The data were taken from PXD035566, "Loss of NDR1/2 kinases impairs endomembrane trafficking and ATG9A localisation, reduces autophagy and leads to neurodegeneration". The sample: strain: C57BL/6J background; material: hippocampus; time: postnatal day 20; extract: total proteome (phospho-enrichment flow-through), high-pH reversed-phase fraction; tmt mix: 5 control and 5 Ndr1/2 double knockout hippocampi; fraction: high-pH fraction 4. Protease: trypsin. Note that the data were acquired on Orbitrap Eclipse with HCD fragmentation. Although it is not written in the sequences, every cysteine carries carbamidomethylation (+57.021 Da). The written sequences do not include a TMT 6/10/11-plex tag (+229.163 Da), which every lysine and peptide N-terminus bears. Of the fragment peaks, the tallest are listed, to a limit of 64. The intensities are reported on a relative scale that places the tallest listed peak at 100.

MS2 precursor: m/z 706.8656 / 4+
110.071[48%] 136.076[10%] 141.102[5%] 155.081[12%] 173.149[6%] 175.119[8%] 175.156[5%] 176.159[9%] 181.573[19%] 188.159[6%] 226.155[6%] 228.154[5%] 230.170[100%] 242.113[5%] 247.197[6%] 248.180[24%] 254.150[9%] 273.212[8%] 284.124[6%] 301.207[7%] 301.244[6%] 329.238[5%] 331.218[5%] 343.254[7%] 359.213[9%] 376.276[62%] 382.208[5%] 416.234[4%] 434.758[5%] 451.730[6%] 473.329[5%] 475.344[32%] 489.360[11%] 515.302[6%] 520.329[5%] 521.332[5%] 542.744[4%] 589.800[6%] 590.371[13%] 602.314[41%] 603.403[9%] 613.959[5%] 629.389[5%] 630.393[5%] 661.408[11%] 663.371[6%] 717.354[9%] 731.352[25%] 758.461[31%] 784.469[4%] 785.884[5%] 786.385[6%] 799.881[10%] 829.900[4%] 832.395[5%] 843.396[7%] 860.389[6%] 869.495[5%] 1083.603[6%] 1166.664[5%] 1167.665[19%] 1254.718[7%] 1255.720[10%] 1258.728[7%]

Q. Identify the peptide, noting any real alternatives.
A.
1. AWDWRETGTEHSPGVQPADVK, very strong

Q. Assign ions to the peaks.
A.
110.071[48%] [H immonium] 136.076[10%] [unassigned] 141.102[5%] [unassigned] 155.081[12%] [int. PG] 173.149[6%] [unassigned] 175.119[8%] [unassigned] 175.156[5%] [unassigned] 176.159[9%] [unassigned] 181.573[19%] [unassigned] 188.159[6%] [unassigned] 226.155[6%] [unassigned] 228.154[5%] [unassigned] 230.170[100%] [cleaved tag] 242.113[5%] [int. SPG] 247.197[6%] [unassigned] 248.180[24%] [unassigned] 254.150[9%] [int. PGV] 273.212[8%] [a1] 284.124[6%] [int. PAD] 301.207[7%] [b1] 301.244[6%] [unassigned] 329.238[5%] [unassigned] 331.218[5%] [unassigned] 343.254[7%] [unassigned] 359.213[9%] [unassigned] 376.276[62%] [y1] 382.208[5%] [int. PGVQ] 416.234[4%] [unassigned] 434.758[5%] [y6-H2O(2+)] 451.730[6%] [unassigned] 473.329[5%] [unassigned] 475.344[32%] [y2] 489.360[11%] [unassigned] 515.302[6%] [unassigned] 520.329[5%] [unassigned] 521.332[5%] [unassigned] 542.744[4%] [unassigned] 589.800[6%] [unassigned] 590.371[13%] [y3] 602.314[41%] [b3] 603.403[9%] [unassigned] 613.959[5%] [b14(3+)] 629.389[5%] [unassigned] 630.393[5%] [unassigned] 661.408[11%] [y4] 663.371[6%] [unassigned] 717.354[9%] [unassigned] 731.352[25%] [b10(2+)] 758.461[31%] [y5] 784.469[4%] [unassigned] 785.884[5%] [unassigned] 786.385[6%] [unassigned] 799.881[10%] [b11(2+)] 829.900[4%] [unassigned] 832.395[5%] [unassigned] 843.396[7%] [b12(2+)] 860.389[6%] [unassigned] 869.495[5%] [y6-NH3] 1083.603[6%] [unassigned] 1166.664[5%] [unassigned] 1167.665[19%] [unassigned] 1254.718[7%] [unassigned] 1255.720[10%] [unassigned] 1258.728[7%] [unassigned]

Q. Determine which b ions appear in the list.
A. b1, b3, b10, b11, b12 and b14.

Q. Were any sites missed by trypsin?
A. 1 in total, after R5.